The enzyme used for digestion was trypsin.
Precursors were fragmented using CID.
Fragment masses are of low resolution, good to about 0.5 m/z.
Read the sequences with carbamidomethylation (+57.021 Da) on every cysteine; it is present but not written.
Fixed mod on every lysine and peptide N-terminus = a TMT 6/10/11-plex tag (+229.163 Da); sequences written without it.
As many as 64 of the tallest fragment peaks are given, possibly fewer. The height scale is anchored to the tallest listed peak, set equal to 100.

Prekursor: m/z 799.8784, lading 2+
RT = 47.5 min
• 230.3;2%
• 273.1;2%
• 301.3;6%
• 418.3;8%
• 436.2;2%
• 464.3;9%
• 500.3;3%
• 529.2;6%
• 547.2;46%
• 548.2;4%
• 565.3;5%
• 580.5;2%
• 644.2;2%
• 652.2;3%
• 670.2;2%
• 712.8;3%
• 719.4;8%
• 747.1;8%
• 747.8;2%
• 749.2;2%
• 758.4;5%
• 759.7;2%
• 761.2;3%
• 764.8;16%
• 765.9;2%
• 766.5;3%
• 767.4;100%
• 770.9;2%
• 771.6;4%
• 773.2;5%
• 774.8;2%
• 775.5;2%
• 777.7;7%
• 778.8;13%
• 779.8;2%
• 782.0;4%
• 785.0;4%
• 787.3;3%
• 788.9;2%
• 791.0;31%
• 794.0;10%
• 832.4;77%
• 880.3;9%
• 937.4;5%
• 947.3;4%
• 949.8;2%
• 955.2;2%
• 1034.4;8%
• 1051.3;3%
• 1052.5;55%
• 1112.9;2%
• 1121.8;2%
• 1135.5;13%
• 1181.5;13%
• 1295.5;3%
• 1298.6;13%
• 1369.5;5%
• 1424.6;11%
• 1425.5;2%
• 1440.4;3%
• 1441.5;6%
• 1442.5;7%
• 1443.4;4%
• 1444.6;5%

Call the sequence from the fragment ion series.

Precursor: m/z 799.8784; charge: 2+; neutral mass: 1597.742 Da.

y-ion ladder, read starting at the C-terminus, from H2O plus a proton (19.018):
y(n) 418.3: +399.3 = unidentified residues
y(n) 547.2: +128.9 = E
y(n) 719.4: +172.2 = a gap that may be A + T, or D + G (this step gives no order)
y(n) 832.4: +113.0 = L/I
y(n) 947.3: +114.9 = D
y(n) 1034.4: +87.1 = S
y(n) 1135.5: +101.1 = T
y(n) 1298.6: +163.1 = Y
Last y ion to whole peptide (MH+): 300.1 = A with the terminal +229.16

b series, read from the N-terminus, starting from a proton (1.007):
b1 301.3: +300.3 = A with the terminal +229.16
b2 464.3: +163.0 = Y
b3 565.3: +101.0 = T
b4 652.2: +86.9 = S
b5 767.4: +115.2 = D
b6 880.3: +112.9 = L/I
b7 937.4: +57.1 = G
b8 1052.5: +115.1 = D
b9 1181.5: +129.0 = E
b10 1295.5: +114.0 = N
b11 1424.6: +129.1 = E
The whole peptide (MH+ - H2O) lies 156.1 above the last b ion, matching R

So the match is AYTSDLGDENER, and its mass works out to 1597.742 Da. The steps do not tell L from I, so the letters chosen there are not shown by the ladders.

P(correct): 0.99
What each peak is: 418.3 = y3+ +NER; 547.2 = y4+ +E; 719.4 = y6+ +GD; 832.4 = y7+ +L; 947.3 = y8+ +D; 1034.4 = y9+ +S; 1135.5 = y10+ +T; 1298.6 = y11+ +Y; 301.3 = b1+ +A; 464.3 = b2+ +Y; 565.3 = b3+ +T; 652.2 = b4+ +S; 767.4 = b5+ +D; 880.3 = b6+ +L; 937.4 = b7+ +G; 1052.5 = b8+ +D; 1181.5 = b9+ +E; 1295.5 = b10+ +N; 1424.6 = b11+ +E; 529.2 = y4-H2O+; 644.2 = y5-H2O+; 273.1 = a1+; 436.2 = a2+; 791.0 = p-H2O++; 1425.5 = b11+ isotope